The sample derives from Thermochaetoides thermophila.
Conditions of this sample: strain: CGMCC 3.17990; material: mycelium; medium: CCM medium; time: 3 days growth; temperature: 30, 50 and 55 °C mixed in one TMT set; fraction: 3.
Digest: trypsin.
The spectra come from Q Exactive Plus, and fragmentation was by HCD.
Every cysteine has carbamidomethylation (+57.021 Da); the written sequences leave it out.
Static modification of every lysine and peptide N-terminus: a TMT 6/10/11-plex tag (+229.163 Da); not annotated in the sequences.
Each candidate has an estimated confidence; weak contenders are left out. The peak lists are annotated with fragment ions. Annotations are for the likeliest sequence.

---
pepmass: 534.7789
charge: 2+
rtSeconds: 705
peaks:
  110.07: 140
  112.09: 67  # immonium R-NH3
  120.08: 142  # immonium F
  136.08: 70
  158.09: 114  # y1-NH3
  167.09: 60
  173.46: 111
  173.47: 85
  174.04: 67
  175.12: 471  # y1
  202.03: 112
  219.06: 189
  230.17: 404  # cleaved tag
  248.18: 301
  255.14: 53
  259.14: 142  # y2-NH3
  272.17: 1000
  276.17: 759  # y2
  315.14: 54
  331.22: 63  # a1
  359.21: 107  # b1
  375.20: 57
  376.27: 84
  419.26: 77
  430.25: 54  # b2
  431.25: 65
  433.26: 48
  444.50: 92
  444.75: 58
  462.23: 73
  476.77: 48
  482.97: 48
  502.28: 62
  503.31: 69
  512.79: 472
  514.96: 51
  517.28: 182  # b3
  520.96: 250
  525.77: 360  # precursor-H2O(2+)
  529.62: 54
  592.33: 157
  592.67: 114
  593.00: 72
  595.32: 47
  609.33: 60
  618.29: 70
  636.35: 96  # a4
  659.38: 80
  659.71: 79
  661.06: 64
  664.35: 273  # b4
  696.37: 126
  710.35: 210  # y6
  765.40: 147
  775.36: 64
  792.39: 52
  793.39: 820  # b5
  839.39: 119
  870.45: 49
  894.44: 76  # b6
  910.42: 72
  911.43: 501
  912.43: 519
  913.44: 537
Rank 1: EASFETR
Certainty: good
Runners-up: EVYGDTR (speculative)
Another sequence also explains some of the peaks.
Modifications: only the fixed ones
Elemental formula: C43[13C]4H74N11[15N]O16
Calculated monoisotopic mass: 1067.5450 Da
Matched intensity: 39%
Bonds covered: 6 of 6
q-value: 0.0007
Source protein: Uncharacterized protein (CTHT_0029830, G0S8G8)
Position in protein: 115-121
Species: Chaetomium thermophilum
Stretches of unproven order: none